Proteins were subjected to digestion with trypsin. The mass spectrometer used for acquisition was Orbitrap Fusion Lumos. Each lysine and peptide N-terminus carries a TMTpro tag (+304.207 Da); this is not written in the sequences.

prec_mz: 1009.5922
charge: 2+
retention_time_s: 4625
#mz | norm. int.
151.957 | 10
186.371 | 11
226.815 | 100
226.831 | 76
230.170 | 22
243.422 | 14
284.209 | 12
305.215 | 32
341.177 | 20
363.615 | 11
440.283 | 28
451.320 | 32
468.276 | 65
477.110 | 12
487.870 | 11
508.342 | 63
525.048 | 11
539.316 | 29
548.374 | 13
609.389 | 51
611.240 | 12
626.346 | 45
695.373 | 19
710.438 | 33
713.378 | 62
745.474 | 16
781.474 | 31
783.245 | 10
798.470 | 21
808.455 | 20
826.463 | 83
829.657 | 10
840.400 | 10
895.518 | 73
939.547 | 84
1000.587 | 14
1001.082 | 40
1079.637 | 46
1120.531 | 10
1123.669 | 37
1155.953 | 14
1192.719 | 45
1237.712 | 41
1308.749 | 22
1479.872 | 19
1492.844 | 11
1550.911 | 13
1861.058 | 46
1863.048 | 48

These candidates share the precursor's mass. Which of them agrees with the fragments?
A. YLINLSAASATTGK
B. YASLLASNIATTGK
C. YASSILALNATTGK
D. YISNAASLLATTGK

Which one? C, YASSILALNATTGK.

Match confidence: 99%
Annotation: {"y1 +K": 451.320, "y2 +G": 508.342, "y3 +T": 609.389, "y4 +T": 710.438, "y5 +A": 781.474, "y6 +N": 895.518, "y8 +AL": 1079.637, "y9 +L": 1192.719, "y12 +SSI": 1479.872, "y13 +A": 1550.911, "b1 +Y": 468.276, "b2 +A": 539.316, "b3 +S": 626.346, "b4 +S": 713.378, "b5 +I": 826.463, "b6 +L": 939.547, "b8 +AL": 1123.669, "b9 +N": 1237.712, "b10 +A": 1308.749, "b4-H2O": 695.373, "b5-H2O": 808.455, "b12-H2O": 1492.844, "a1": 440.283, "a5": 798.470, "precursor-H2O++": 1000.587, "precursor-NH3++": 1001.082, "whole tag": 305.215}